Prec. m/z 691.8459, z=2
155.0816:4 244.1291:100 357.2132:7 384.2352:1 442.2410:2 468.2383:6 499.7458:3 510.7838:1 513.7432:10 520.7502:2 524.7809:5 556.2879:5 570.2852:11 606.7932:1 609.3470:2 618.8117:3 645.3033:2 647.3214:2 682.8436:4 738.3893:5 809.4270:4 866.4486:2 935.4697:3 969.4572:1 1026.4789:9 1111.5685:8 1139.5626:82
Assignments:
| m/z | ion |
|---|---|
| 244.1291 | y3 +PGA |
| 357.2132 | y4 +L |
| 645.3033 | y7 +AGC[Carbamidomethyl] |
| 606.7932 | y13(2+) |
| 384.2352 | b4 |
| 609.3470 | b7 +GPA |
| 738.3893 | b8 +E |
| 809.4270 | b9 +A |
| 866.4486 | b10 +G |
| 1026.4789 | b11 +C[Carbamidomethyl] |
| 513.7432 | b11(2+) |
| 1139.5626 | b12 +L |
| 570.2852 | b12(2+) |
| 618.8117 | b13(2+) +P |
| 647.3214 | b14(2+) +G |
| 1111.5685 | a12 |
| 682.8436 | p-18(2+) |
| 155.0816 | int. GP |
Putative peptide: VAGRGPAEAGC[Carbamidomethyl]LPGA
ID confidence: 0.99
Mods: carbamidomethylation on C11
Precursor error: +0.0 ppm
Matched intensity: 90%
Backbone bonds with an ion: 10 of 14
Stretches of unproven order: V1-A2, G3-R4, G5-A7

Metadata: Sample conditions: run type: standard. Fragmentation type: HCD. These are synthetic peptides, not a digest.